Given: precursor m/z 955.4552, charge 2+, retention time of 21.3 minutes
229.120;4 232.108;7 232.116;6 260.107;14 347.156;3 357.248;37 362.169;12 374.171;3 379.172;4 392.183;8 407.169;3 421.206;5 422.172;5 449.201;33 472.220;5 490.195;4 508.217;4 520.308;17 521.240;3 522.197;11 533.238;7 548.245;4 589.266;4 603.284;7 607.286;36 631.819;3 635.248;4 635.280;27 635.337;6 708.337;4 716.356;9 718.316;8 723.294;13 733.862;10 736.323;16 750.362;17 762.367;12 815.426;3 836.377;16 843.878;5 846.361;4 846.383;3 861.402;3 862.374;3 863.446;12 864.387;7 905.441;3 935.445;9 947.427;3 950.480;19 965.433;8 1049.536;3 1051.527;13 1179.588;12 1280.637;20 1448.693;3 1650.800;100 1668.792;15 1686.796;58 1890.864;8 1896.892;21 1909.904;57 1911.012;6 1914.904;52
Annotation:
m/z 232.11: a2
m/z 260.11: b2
m/z 422.17: y3
m/z 490.20: int(PDYN)
m/z 521.24: y4
m/z 635.25: b5
m/z 716.36: int(PDYNLI)
m/z 723.29: y6
m/z 836.38: y7
m/z 862.37: b7
m/z 935.45: y8
m/z 1650.80: y14
m/z 1909.90: parent
Peptide call: C[Carbamidomethyl]VPDYNLIVLSDVC[Carbamidomethyl]DK [near certain, 99%]
Mods: carbamidomethylation on C1 and carbamidomethylation on C14 | Molecular formula: C82H132N20O28S2 | Monoisotopic mass: 1908.8961 Da | Precursor mass error: -0.2 ppm | Matched intensity: 29% | Bonds covered: 8 of 15 | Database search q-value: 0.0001 | Protein: Vacuolar protein sorting/targeting protein VPS10 (PEP1, P32319) | Measured neutral mass: 1908.896 Da | Residues the ladder does not order: C1-V2, P3-Y5, N6-L7, S11-D12, C14-K16

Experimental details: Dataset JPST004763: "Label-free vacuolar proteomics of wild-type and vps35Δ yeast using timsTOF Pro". Sample origin: Saccharomyces cerevisiae. Conditions of this sample: strain: BY4741; material: isolated vacuoles; genotype: vps35 deletion; time: stationary phase. The sample was digested using trypsin. Instrument: timsTOF Pro.